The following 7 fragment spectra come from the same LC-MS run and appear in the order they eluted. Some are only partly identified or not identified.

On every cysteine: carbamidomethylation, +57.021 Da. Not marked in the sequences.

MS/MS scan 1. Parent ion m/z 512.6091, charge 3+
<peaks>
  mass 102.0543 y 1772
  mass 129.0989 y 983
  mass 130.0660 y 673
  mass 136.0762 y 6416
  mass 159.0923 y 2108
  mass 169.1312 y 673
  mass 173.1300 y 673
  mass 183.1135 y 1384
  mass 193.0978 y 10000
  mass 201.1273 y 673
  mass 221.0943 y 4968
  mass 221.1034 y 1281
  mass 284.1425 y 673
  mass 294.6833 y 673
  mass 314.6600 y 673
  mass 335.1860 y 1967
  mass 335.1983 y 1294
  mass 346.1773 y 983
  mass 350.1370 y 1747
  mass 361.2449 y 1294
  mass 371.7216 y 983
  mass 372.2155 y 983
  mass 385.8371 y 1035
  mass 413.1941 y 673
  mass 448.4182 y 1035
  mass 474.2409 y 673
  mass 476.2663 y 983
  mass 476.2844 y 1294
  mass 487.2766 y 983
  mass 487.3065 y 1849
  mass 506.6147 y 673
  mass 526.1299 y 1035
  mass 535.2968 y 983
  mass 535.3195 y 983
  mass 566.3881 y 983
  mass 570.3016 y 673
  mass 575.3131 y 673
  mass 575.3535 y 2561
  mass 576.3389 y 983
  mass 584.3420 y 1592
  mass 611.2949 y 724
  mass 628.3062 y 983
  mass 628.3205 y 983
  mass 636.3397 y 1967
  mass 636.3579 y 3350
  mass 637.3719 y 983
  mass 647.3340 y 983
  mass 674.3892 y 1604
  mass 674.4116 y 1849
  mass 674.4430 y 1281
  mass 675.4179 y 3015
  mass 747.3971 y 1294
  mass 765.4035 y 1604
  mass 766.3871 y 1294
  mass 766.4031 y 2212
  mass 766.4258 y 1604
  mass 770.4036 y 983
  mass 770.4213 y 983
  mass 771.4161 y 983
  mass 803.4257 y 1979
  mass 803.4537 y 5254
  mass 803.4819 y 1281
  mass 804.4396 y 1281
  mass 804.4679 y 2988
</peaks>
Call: SLKGTPWETSISTK with an M+1 precursor (0.99)
PTMs: none | Calculated mass: 1533.8039 Da | Bonds covered: 8 of 13 | Precursor neutral mass: 1534.805 Da (M+1 peak)
Fragment ions:
102.0543 → imm. E
159.0923 → y3-H2O++
173.1300 → a2
183.1135 → b2-H2O
201.1273 → b2
335.1983 → y3
487.2766 → b5
506.6147 → parent-NH3+++
535.3195 → y5
575.3131 → y10++
584.3420 → b6
636.3579 → y6
637.3719 → y6 isotope
747.3971 → y7-H2O
765.4035 → y7
766.4031 → y7 isotope
770.4213 → b7
771.4161 → b7 isotope

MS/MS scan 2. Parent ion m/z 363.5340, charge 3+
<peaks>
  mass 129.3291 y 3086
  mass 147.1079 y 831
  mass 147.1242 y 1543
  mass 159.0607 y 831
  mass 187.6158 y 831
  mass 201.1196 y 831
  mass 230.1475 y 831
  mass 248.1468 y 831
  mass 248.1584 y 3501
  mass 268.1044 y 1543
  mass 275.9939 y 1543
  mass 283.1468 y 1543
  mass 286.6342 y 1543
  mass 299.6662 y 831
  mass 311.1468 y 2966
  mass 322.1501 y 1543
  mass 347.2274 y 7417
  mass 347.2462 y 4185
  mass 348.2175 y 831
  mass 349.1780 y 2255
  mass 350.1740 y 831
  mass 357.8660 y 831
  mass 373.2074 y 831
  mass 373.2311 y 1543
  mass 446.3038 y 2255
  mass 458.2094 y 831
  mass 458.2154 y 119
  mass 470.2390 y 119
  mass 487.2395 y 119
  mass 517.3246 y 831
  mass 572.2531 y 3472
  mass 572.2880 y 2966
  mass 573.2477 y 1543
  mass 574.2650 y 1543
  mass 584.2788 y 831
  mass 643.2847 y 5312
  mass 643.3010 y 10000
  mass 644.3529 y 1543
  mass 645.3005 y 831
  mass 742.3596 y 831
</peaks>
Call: [Delta:H(2)C(2)]-FHFNAVVTK (0.85)
PTMs: an acetaldehyde adduct on the N-terminus | Calculated mass: 1087.5815 Da | Bonds covered: 7 of 8 | Precursor neutral mass: 1087.580 Da
Fragment ions:
147.1079 → y1
201.1196 → int. VT
230.1475 → y2-H2O
248.1584 → y2
283.1468 → a2
286.6342 → b4++
311.1468 → b2
322.1501 → b5++
347.2274 → y3
357.8660 → parent-NH3+++
446.3038 → y4
458.2154 → b3
517.3246 → y5
572.2531 → b4
573.2477 → b4 isotope
643.3010 → b5
742.3596 → b6

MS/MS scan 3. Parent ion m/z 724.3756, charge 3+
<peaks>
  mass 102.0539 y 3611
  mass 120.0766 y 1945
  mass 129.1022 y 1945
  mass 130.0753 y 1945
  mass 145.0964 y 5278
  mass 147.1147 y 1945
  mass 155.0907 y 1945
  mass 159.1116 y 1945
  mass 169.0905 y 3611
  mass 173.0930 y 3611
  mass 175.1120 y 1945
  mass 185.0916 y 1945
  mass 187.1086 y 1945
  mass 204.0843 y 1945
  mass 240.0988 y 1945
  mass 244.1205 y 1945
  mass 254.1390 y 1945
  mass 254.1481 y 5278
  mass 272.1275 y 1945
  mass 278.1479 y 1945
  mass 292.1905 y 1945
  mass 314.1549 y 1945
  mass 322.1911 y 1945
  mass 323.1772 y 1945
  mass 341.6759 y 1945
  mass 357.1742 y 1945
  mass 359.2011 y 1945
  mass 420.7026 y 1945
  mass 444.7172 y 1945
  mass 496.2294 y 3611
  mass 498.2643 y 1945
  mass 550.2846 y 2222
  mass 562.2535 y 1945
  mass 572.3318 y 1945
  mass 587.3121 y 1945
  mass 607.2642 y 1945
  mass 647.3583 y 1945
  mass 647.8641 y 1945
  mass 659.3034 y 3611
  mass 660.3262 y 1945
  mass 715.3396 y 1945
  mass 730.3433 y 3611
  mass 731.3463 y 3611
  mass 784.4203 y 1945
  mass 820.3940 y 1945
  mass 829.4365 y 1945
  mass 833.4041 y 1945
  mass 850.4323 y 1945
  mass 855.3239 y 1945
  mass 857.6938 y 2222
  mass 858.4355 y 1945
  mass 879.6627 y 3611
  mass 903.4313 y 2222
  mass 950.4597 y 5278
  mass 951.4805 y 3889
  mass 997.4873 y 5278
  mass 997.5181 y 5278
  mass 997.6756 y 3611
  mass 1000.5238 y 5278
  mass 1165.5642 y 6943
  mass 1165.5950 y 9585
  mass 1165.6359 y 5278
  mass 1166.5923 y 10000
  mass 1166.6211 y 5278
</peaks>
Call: ATVSVEQYKPAPAVAYFSSR (0.99)
PTMs: none | Calculated mass: 2170.1059 Da | Bonds covered: 12 of 19 | Precursor neutral mass: 2170.105 Da | Peptide ends: one end was not made by the enzyme
Fragment ions:
102.0539 → imm. E
145.0964 → a2
173.0930 → b2
175.1120 → y1
254.1481 → b3-H2O
357.1742 → y6-NH3++
359.2011 → b4
587.3121 → b6
647.3583 → y12++
647.8641 → y12++ isotope
659.3034 → y5
715.3396 → b7
730.3433 → y6
784.4203 → y14-NH3++
829.4365 → y7
903.4313 → b17-NH3++
950.4597 → y17++
997.5181 → y9
1165.5950 → y11
1166.5923 → y11 isotope

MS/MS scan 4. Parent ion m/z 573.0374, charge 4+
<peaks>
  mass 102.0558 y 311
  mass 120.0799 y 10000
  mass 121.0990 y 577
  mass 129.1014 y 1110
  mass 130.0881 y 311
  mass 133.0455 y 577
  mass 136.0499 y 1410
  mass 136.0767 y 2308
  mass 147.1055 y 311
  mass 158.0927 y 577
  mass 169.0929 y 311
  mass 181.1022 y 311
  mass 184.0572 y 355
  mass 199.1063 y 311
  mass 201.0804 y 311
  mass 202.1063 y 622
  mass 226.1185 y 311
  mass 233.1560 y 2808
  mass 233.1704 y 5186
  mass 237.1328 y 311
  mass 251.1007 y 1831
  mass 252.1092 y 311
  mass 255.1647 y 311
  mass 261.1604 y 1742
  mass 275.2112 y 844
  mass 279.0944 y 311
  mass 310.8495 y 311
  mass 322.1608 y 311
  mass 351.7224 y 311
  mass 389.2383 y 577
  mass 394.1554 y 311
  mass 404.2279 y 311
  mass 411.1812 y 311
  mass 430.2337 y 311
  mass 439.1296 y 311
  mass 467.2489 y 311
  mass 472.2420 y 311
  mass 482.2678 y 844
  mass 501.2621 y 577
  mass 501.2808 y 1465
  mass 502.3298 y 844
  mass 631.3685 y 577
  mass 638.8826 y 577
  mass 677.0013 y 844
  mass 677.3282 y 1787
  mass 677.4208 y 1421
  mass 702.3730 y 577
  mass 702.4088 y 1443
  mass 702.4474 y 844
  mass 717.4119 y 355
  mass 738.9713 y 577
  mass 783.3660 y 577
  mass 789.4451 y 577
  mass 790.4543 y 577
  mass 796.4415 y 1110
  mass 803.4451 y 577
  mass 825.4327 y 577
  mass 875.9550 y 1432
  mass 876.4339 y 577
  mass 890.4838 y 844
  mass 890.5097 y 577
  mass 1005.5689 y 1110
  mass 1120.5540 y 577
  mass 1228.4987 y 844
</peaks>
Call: FLDYCNSLRN[Deamidated]GFVAELNKK (0.80); FLDYCN[Deamidated]SLRNGFVAELNKK (0.10)
These differ only in where the modification sits.
Precursor neutral mass: 2288.120 Da
Fragment ions for the first candidate:
102.0558 → imm. E
120.0799 → imm. F
129.1014 → y1-H2O
130.0881 → y1-NH3
133.0455 → imm. C(cam)
136.0767 → imm. Y
233.1704 → a2
251.1007 → int. DY-CO
261.1604 → b2
275.2112 → y2
279.0944 → int. DY
351.7224 → y6++
389.2383 → y3
439.1296 → int. DYC
502.3298 → y4
631.3685 → y5
677.0013 → y17+++
677.3282 → y17+++ isotope
702.4088 → y6
875.9550 → y15++
1005.5689 → y9

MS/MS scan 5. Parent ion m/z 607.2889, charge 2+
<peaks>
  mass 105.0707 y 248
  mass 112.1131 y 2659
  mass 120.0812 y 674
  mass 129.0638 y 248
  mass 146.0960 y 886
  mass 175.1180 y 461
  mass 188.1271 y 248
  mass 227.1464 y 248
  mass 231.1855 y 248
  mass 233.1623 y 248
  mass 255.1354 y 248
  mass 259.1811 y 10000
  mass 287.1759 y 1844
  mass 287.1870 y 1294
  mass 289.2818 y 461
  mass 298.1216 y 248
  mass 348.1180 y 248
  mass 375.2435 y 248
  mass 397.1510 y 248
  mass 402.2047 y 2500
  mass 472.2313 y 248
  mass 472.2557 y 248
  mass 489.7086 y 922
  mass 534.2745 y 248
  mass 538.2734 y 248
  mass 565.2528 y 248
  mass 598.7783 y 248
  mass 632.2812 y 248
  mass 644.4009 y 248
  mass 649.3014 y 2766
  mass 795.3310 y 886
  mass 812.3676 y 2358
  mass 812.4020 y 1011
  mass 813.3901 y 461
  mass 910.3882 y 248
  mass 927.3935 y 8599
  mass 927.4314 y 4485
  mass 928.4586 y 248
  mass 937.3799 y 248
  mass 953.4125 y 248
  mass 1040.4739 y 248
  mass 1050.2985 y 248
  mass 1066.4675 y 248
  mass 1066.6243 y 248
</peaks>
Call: [Delta:H(2)C(2)]-FLDYCNSLR (0.85)
PTMs: an acetaldehyde adduct on the N-terminus | Calculated mass: 1212.5597 Da | Bonds covered: 6 of 8 | Precursor neutral mass: 1212.563 Da
Fragment ions:
120.0812 → imm. F
146.0960 → a1
175.1180 → y1
259.1811 → a2
287.1759 → b2
375.2435 → y3
402.2047 → b3
472.2557 → y4-NH3
565.2528 → b4
598.7783 → parent-NH3++
632.2812 → y5-NH3
649.3014 → y5
795.3310 → y6-NH3
812.3676 → y6
910.3882 → y7-NH3
927.3935 → y7
1040.4739 → y8

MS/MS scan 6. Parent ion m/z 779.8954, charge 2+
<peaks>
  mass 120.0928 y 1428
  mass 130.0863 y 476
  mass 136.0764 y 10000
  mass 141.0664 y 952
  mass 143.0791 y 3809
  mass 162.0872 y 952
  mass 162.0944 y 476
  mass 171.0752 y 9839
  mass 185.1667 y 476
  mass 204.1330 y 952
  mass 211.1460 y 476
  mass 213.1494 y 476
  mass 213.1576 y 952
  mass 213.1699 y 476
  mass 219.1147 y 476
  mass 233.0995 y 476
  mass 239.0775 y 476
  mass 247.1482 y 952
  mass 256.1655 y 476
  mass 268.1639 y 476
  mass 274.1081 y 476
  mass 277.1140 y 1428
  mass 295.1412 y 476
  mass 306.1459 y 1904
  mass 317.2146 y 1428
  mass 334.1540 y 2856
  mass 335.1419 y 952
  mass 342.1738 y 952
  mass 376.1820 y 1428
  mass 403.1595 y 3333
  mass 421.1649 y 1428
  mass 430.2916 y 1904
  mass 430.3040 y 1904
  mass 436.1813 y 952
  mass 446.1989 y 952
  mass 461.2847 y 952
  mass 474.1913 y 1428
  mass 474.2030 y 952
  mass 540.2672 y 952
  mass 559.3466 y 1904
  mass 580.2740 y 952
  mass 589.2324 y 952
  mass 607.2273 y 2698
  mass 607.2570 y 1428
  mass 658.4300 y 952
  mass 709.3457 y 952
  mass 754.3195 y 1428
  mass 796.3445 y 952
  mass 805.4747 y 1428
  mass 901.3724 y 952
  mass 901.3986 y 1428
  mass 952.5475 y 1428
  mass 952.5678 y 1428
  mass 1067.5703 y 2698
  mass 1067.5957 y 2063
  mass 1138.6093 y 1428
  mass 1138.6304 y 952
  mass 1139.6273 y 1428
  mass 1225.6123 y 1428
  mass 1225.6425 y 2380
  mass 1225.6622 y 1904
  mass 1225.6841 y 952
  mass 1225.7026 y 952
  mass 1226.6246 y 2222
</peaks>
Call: [Delta:H(2)C(2)]-SGYSADFFVELLGK (0.85)
PTMs: an acetaldehyde adduct on the N-terminus | Calculated mass: 1557.7715 Da | Bonds covered: 11 of 13 | Precursor neutral mass: 1557.776 Da
Fragment ions:
130.0863 → y1-NH3
136.0764 → imm. Y
143.0791 → a2
171.0752 → b2
204.1330 → y2
295.1412 → int. FF
306.1459 → a3
317.2146 → y3
376.1820 → int. FVE
403.1595 → b4-H2O
421.1649 → b4
430.3040 → y4
474.2030 → b5-H2O
559.3466 → y5
589.2324 → b6-H2O
607.2273 → b6
754.3195 → b7
805.4747 → y7
901.3724 → b8
952.5475 → y8
1067.5703 → y9
1138.6093 → y10
1139.6273 → y10 isotope
1225.6425 → y11

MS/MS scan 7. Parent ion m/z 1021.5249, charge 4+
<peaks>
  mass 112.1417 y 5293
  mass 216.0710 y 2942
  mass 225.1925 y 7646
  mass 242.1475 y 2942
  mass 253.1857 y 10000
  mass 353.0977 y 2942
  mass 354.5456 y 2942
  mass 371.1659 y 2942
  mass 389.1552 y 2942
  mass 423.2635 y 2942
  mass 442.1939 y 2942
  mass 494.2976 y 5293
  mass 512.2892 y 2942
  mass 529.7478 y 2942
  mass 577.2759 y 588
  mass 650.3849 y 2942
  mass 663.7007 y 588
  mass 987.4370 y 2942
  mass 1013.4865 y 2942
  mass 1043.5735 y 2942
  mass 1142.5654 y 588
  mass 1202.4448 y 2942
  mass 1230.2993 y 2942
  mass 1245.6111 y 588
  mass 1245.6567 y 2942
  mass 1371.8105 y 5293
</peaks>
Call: [Delta:H(2)C(2)]-ILTSASAGNDGPVLASITNFSPWSLSVAASTIDRDFFTK (0.40)
Precursor neutral mass: 4082.070 Da
Fragment ions:
225.1925 → a2
242.1475 → int. VAA
253.1857 → b2
371.1659 → int. SPW
423.2635 → b4-H2O
494.2976 → b5-H2O
512.2892 → b5
1013.4865 → b11
1142.5654 → y9
1245.6111 → y22++

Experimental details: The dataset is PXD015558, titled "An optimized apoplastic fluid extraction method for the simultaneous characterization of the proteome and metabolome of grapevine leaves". Sample from Vitis vinifera. The study optimises a vacuum-infiltration-centrifugation method to extract apoplastic fluid from grapevine leaves for simultaneous proteome and metabolome profiling. Two cultivars, Trincadeira and Regent, were sampled from clonal plants. Proteins were fractionated by 1D gel and digested in-gel. Recorded for this sample: material: leaf apoplastic fluid; extract: apoplastic proteins, methanol/ammonium acetate precipitated, in-gel trypsin digest. Peptides were generated by digestion with trypsin. The mass spectrometer was TripleTOF 6600.